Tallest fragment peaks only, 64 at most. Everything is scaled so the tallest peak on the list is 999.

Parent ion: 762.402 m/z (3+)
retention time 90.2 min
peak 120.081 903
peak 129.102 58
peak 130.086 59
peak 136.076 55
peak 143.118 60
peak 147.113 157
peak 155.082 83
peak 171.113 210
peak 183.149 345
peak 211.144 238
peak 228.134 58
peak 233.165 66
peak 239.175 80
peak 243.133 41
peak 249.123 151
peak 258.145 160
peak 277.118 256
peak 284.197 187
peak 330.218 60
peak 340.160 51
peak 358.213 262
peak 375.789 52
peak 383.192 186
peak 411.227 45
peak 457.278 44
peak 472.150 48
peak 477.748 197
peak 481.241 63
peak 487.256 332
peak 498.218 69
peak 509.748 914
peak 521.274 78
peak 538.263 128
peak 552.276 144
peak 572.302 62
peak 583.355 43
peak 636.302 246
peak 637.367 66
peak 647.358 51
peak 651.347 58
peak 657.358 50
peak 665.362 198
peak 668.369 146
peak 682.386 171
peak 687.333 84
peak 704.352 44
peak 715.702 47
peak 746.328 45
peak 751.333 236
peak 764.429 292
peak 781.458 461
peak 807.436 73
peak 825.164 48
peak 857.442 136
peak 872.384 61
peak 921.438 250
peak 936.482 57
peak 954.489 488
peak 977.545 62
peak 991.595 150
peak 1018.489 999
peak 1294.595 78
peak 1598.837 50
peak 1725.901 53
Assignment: VALLNGGGVPIFEPGLDDM[Oxidation]VQK
How sure: 99%
Modified residues: oxidation on M19; Elemental formula: C102H165N25O32S; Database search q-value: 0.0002; From protein: UDP-glucose 6-dehydrogenase (THSYN_05605, A0A2K8U4L3); Position in protein: 36-57; Measured neutral mass: 2284.184 Da
What each peak is: 120.081: immonium F, 129.102: y1-H2O+, 130.086: y1-NH3+, 143.118: a2+, 147.113: y1+, 155.082: int(PG), 171.113: b2+, 183.149: int(PI-CO), 211.144: int(PI), 228.134: int(LN), 249.123: int(FE-CO), 258.145: y2-NH3+, 277.118: int(FE), 284.197: b3+, 358.213: int(PIF), 383.192: int(PGLD), 457.278: y4-CH4SO+, 477.748: y9-CH4SO++, 487.256: int(PIFE), 498.218: int(PGLDD), 509.748: y9++, 521.274: y4+, 572.302: y5-CH4SO+, 636.302: y5+, 665.362: b8-NH3+, 682.386: b8+, 687.333: y6-CH4SO+, 704.352: y12++, 751.333: y6+, 764.429: b9-NH3+, 781.458: b9+, 857.442: y8-CH4SO+, 921.438: y8+, 954.489: y9-CH4SO+, 991.595: b11+, 1018.489: y9+, 1294.595: y11+

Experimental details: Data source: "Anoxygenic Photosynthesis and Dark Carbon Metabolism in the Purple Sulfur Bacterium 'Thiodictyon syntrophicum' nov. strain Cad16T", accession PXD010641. Derived from Candidatus Thiodictyon syntrophicum str. Cad16. Conditions of this sample: strain: Cad16T; genome: GCA_002813775.1; material: cells from in situ dialysis bag culture; medium: autotrophic Pfennig's medium II; setting: Lake Cadagno chemocline, in situ. Digestion: trypsin. The peptide ions were fragmented by HCD; the mass spectrometer was Q Exactive.